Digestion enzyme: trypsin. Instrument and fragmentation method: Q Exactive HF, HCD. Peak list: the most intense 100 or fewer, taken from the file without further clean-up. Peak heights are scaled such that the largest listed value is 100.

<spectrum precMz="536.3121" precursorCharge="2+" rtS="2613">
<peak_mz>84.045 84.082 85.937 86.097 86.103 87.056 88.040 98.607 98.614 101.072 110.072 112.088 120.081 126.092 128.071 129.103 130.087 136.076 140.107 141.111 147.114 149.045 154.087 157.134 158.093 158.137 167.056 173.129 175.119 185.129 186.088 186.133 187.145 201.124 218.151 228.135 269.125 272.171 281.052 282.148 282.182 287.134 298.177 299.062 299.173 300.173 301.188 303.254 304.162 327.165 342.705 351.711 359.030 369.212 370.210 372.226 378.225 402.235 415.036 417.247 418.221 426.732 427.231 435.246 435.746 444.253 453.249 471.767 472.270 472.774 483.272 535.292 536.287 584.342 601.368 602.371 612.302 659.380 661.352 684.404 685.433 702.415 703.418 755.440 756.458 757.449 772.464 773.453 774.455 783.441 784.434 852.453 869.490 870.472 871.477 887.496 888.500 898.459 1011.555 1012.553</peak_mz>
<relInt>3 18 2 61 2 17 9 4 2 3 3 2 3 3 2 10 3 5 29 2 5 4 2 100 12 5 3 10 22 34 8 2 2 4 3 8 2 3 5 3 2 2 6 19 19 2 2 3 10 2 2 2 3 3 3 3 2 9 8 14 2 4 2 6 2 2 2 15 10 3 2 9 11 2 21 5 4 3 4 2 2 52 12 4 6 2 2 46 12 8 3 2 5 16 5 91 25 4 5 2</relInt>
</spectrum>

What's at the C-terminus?
Arginine, i.e. R.

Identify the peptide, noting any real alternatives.
ALNATK(prop)LER
Confidence: fairly confident, 90%

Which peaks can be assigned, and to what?
Imm-E-H2O (84.045); Imm-L/I (86.097); Imm-N (87.056); Imm-R-NH3 (112.088); a2 (157.134); y1-NH3 (158.093); a2 isotope (158.137); y1 (175.119); b2 (185.129); internal NA (186.088); b2 isotope (186.133); internal LN (228.135); b3-NH3 (282.148); y2-NH3 (287.134); b3 (299.173); b3 isotope (300.173); y4(2+) (301.188); y2 (304.162); y5-H2O(2+) (342.705); y5(2+) (351.711); b4 (370.210); y6-H2O(2+) (378.225); y3 (417.247); y7-H2O(2+) (435.246); y7-H2O(2+) isotope (435.746); y7(2+) (444.253); b5-H2O (453.249); y4-NH3 (584.342); y4 (601.368); y4 isotope (602.371); y5-H2O (684.404); y5 (702.415); y5 isotope (703.418); y6-H2O (755.440); y6 (773.453); y6 isotope (774.455); y7-H2O (869.490); y7-NH3 (870.472); y7-NH3 isotope (871.477); y7 (887.496); y7 isotope (888.500)